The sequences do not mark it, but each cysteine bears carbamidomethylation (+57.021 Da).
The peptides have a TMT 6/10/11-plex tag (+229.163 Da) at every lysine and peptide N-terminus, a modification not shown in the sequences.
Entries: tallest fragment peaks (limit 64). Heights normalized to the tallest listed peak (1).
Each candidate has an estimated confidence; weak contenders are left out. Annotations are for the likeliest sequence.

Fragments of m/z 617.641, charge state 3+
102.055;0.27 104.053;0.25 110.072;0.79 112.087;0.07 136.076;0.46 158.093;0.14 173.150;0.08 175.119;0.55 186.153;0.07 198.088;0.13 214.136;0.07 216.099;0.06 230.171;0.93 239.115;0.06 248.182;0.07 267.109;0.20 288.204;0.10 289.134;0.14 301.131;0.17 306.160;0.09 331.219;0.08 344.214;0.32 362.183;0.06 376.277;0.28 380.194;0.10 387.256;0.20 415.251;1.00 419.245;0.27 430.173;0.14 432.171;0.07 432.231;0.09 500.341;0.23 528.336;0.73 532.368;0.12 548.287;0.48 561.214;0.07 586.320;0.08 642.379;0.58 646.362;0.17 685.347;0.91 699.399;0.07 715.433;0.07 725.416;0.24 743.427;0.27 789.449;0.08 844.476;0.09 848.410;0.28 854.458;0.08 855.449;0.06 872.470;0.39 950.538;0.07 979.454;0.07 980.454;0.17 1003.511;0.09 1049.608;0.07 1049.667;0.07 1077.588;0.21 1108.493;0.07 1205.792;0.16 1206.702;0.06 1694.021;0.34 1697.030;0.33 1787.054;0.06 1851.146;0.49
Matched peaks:
175.12: y(1)
306.16: y(2)
419.25: y(3)
548.29: y(4)
685.35: y(5)
848.41: y(6)
979.45: y(7)
1108.49: y(8)
344.21: b(1)
415.25: b(2)
528.34: b(3)
642.38: b(4)
743.43: b(5)
872.47: b(6)
1003.51: b(7)
158.09: y(1)-NH3
289.13: y(2)-NH3
725.42: b(5)-H2O
854.46: b(6)-H2O
855.45: b(6)-NH3
387.26: a(2)
500.34: a(3)
715.43: a(5)
844.48: a(6)
198.09: int(NT-H2O)
216.10: int(NT)
239.12: int(HE-CO)
267.11: int(HE)
301.13: int(YH)
362.18: int(HEI-H2O)
380.19: int(HEI)
430.17: int(YHE)
432.17: int(MYH)
561.21: int(EMYH)
102.06: E immonium
104.05: M immonium
110.07: H immonium
112.09: R-NH3 immonium
136.08: Y immonium
230.17: whole tag
Hits:
- NAINTEMYHEIMR, 99%
Share of listed intensity explained: 77%
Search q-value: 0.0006
Taxon: Homo sapiens
Observed mass: 1849.901 Da
Order taken from the database: none

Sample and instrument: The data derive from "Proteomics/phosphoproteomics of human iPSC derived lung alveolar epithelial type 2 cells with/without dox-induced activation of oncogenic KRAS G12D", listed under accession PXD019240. organism=Homo sapiens. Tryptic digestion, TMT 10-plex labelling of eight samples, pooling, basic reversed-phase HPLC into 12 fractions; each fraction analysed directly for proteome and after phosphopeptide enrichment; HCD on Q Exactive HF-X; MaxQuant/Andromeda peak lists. Sample details: strain: iPSC line with NKX2-1 GFP and SFTPC tdTomato reporters; material: iPSC-derived alveolar epithelial type 2 cells; genotype: doxycycline-inducible KRAS G12D in AAVS1; extract: whole proteome; tmt mix: doxycycline vs vehicle. The proteins were cleaved with trypsin. The instrument was Q Exactive HF-X. Multiply charged fragments may be listed at their singly charged m/z, since the data were charge-deconvoluted.